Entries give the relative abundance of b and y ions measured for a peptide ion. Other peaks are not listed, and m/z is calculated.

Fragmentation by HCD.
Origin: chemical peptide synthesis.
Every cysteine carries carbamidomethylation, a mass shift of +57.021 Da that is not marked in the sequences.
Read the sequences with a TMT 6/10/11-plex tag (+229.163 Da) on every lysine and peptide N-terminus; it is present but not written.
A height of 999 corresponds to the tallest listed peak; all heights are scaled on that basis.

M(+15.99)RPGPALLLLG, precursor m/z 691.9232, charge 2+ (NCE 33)
189.123 <140> y2
302.207 <30> y3
377.206 <10> b1
415.292 <30> y4
428.239 <20> b6^2
484.781 <110> b7^2
533.307 <50> b2
541.323 <509> b8^2
597.865 <999> b9^2
654.407 <609> b10^2
850.540 <20> y9
968.555 <20> b7
1006.641 <20> y10
1081.639 <50> b8
1194.723 <50> b9

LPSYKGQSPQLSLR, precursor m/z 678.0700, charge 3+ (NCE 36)
175.119 <350> y1
288.203 <40> y2
343.254 <839> b1
357.219 <20> y6^2
375.235 <60> y3
440.307 <10> b2
488.319 <30> y4
524.334 <110> b5^2
527.339 <30> b3
552.845 <40> b6^2
616.378 <30> y5
616.874 <150> b7^2
660.390 <220> b8^2
671.904 <50> y10^2
690.402 <20> b4
713.430 <130> y6
753.435 <60> y11^2
772.945 <160> b10^2
796.952 <60> y12^2
800.462 <80> y7
829.488 <50> b11^2
845.478 <999> y13^2
873.004 <60> b12^2
928.521 <30> y8
929.546 <70> b13^2
985.543 <110> y9
1342.800 <10> y10

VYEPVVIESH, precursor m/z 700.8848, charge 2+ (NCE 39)
156.077 <999> y1
243.109 <490> y2
329.239 <370> b1
372.151 <110> y3
485.235 <60> y4
492.302 <220> b2
584.304 <20> y5
621.345 <809> b3
718.397 <190> b4
780.425 <20> y7
817.466 <599> b5
916.534 <390> b6
1029.618 <70> b7
1158.661 <40> b8